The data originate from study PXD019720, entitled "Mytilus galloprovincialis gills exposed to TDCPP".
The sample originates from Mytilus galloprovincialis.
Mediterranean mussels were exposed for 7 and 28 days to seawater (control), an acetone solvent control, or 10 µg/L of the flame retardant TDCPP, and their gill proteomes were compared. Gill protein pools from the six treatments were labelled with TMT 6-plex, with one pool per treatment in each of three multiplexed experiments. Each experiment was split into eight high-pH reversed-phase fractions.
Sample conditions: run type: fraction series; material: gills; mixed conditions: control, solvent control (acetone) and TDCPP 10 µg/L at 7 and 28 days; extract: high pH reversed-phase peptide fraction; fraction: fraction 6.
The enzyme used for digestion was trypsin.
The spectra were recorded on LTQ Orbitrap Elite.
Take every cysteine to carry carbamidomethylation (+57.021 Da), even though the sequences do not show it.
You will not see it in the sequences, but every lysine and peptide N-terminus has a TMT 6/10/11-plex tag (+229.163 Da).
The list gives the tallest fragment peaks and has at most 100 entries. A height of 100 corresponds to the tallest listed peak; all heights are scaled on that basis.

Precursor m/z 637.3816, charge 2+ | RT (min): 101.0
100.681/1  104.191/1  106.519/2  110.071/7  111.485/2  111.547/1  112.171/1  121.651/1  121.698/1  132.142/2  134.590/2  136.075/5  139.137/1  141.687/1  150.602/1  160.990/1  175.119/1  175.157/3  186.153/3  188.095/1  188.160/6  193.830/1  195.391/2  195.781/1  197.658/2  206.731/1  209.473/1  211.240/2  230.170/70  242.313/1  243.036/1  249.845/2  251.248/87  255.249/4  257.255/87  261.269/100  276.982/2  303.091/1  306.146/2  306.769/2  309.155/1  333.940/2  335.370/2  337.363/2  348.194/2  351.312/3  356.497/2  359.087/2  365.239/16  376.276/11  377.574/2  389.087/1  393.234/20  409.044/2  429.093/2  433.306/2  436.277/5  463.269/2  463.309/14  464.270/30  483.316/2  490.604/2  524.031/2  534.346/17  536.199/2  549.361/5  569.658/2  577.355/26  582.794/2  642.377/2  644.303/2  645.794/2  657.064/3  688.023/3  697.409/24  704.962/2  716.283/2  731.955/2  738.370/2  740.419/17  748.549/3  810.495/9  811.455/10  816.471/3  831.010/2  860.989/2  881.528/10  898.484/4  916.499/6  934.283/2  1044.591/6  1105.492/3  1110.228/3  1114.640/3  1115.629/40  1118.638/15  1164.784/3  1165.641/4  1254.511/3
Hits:
* YALYASK, 99%
PTMs: only the fixed ones
Explained intensity: 37%
Protein match: 6-phosphogluconate dehydrogenase, decarboxylating (MGAL_10B021916, A0A8B6H4C2)
Organism: Mytilus galloprovincialis
Peak labels: y1 376.276 | y2 463.309 | y3 534.346 | y4 697.409 | y5 810.495 | y6 881.528 | b1 393.234 | b2 464.270 | b3 577.355 | b4 740.419 | b5 811.455 | b6 898.484 | a1 365.239 | a2 436.277 | a3 549.361 | int ALY 348.194 | imm(Y) 136.075 | cleaved tag 230.170